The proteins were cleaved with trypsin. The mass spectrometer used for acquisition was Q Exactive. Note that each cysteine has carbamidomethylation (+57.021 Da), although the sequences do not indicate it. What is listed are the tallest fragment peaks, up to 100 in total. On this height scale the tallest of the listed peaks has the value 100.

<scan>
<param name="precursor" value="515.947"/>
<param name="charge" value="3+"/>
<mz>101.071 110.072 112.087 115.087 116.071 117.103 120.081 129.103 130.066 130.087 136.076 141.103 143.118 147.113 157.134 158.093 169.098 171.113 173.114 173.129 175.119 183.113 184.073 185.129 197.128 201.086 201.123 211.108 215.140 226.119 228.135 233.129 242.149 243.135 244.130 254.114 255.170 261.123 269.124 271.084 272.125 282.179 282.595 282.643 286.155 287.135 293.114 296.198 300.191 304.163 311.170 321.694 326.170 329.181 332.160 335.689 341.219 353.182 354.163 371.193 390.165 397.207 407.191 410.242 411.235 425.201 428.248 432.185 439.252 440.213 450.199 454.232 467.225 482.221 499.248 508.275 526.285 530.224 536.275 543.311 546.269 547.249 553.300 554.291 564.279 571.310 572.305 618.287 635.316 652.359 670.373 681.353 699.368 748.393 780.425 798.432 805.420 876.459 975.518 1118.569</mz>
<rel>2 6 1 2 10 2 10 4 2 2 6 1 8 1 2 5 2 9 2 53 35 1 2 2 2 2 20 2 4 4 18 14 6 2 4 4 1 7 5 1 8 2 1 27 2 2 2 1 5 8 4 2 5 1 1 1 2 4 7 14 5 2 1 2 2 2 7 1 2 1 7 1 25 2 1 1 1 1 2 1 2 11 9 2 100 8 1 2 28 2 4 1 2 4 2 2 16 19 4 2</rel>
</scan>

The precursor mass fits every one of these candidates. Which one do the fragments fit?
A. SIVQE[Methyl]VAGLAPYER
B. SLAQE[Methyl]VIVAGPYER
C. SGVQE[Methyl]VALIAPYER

Final answer: A, SIVQE[Methyl]VAGLAPYER.

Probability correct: 90%
Ions assigned:
y1	175.12
y2	304.16
y3	467.23
y4	564.28
y4++	282.64
y5	635.32
y6	748.39
y7	805.42
y8	876.46
y9	975.52
y10	1118.57
b2	201.12
b3	300.19
b4	428.25
b5	571.31
b6	670.37
b8	798.43
y1-NH3	158.09
y2-H2O	286.16
y2-NH3	287.14
y3-NH3	450.20
y4-H2O	546.27
y4-NH3	547.25
y5-NH3	618.29
b2-H2O	183.11
b3-H2O	282.18
b4-H2O	410.24
b5-H2O	553.30
b5-NH3	554.29
b6-H2O	652.36
b8-H2O	780.43
a2	173.13
a5	543.31
internal-AP-CO	141.10
internal-VA-CO	143.12
internal-LA-CO	157.13
internal-AP	169.10
internal-VA	171.11
internal-LA	185.13
internal-E[Methyl]V-CO	215.14
internal-VQ	228.14
internal-PY-CO	233.13
internal-AGL	242.15
internal-E[Methyl]V	243.14
internal-QE[Methyl]-CO	244.13
internal-QE[Methyl]-H2O	254.11
internal-PY	261.12
internal-QE[Methyl]	272.13
internal-YE	293.11
internal-APY	332.16
internal-IVQ	341.22
internal-VQE[Methyl]-H2O	353.18
internal-VQE[Methyl]	371.19
internal-PYE	390.17
imm. Q	101.07
imm. R-NH3	112.09
imm. Y	136.08